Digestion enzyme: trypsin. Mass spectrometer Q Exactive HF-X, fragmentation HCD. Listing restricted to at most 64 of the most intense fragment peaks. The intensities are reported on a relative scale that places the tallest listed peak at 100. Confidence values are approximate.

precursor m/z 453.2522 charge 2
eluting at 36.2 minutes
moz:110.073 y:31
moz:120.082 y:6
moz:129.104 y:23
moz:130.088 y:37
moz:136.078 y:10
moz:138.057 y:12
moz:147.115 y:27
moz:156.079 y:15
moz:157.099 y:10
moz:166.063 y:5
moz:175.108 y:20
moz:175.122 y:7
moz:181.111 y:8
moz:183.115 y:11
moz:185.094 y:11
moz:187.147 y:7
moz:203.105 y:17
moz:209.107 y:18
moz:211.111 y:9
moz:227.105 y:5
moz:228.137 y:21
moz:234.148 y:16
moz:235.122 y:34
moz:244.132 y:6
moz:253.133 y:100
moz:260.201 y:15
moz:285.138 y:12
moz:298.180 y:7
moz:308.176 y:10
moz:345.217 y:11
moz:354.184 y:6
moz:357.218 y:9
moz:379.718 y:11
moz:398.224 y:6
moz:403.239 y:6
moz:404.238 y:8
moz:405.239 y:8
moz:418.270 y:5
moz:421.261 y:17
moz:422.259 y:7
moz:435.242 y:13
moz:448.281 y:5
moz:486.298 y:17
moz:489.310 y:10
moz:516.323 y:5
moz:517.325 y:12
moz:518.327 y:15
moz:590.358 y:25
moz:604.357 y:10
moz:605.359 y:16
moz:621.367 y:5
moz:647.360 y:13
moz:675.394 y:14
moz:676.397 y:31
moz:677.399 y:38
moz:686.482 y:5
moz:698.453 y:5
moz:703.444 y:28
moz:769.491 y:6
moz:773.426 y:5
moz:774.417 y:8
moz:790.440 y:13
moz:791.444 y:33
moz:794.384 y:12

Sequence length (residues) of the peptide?
Residue count: 7.

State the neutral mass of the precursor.
904.490 Da, which is the difference m/z − 1.00728 multiplied by 2.

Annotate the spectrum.
y(1) +K: 147.115
y(3) +PT: 345.217
y(5) +LY: 621.367
y(6)^2+ +H: 379.718
b(2) +FH: 285.138
b(3) +L: 398.224
y(1)-H2O: 129.104
y(1)-NH3: 130.088
imm. H: 110.073
imm. F: 120.082
imm. Y: 136.078

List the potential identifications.
  FHLYPTK [near certain]
Probably mixed in: HAVIPEIK, charge 2, m/z 453.78; its peaks: b(2) 209.107, y(2) 260.201, b(3) 308.176, b(4) 421.261, y(4) 486.298, b(6) 647.360, y(6) 698.453, y(7) 769.491